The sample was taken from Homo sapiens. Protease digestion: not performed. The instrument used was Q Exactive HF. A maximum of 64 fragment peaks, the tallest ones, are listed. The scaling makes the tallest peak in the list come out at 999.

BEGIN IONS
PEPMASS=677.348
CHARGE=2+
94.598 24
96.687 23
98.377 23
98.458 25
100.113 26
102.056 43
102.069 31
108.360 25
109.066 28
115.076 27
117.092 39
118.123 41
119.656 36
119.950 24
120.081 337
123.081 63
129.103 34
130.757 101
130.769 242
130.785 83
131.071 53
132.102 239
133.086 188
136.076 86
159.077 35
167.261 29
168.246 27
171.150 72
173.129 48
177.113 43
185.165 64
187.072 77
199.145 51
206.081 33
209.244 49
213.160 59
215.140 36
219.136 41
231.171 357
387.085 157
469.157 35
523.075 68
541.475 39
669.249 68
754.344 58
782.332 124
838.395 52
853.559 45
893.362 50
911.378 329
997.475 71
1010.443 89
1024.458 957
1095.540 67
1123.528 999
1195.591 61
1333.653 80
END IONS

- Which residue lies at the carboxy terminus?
  Leucine or isoleucine (L/I).

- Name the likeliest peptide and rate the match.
  GESEEHIELVVL
Reliability: firm

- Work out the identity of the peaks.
  b10 (1123.53) | b9 (1024.46) | y2 (231.17) | b8 (911.38) | y1 (132.10) | b7 (782.33) | b2 (187.07) | int VV-CO (171.15) | b6 (669.25) | a10 (1095.54) | y2-H2O (213.16) | int VV (199.15) | b8-H2O (893.36) | immonium E (102.06) | a2 (159.08)

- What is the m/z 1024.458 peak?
  You are looking at b9 at m/z 1024.458, which corresponds to the first 9 residues (GESEEHIEL), charge 1+.